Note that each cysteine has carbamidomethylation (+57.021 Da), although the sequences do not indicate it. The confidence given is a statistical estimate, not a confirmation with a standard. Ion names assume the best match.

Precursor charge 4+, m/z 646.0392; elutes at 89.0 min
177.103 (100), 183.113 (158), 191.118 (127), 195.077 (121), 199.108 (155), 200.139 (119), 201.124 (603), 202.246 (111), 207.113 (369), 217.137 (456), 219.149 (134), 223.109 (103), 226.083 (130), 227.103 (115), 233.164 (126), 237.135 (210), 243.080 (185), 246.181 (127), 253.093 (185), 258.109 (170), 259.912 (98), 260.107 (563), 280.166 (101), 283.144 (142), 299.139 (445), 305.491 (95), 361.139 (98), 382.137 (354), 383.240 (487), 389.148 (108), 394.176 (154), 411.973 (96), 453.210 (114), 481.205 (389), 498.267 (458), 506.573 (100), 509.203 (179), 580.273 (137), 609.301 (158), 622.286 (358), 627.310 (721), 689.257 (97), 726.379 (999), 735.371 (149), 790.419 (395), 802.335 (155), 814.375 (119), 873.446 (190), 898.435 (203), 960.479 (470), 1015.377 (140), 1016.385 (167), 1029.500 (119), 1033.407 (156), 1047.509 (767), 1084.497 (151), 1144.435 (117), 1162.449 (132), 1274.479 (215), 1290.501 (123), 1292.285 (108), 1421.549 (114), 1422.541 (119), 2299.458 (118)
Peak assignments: y2 (246.181), y3 (383.240), y4 (498.267), y5 (627.310), y6 (726.379), y7 (873.446), y8 (960.479), y9 (1047.509), b2 (260.107), b3 (389.148), b10 (1274.479), b11 (1421.549), y5-H2O (609.301), y9-H2O (1029.500), b2-NH3 (243.080), b13-H2O²⁺ (802.335), int IS-H2O (183.113), int IS (201.124), int HV (237.135), int DH (253.093), int QE (258.109), int EDH (382.137), int VEDH (481.205), b11 isotope (1422.541)
Rank 1: MQEGYDHSYYFISSFVEDHVK
Est. probability: 99%
Modified residues: none
Precursor mass error: +0.4 ppm
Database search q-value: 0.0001
Precursor neutral mass: 2580.128 Da

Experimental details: Digestion enzyme: trypsin. Which instrument? Q Exactive.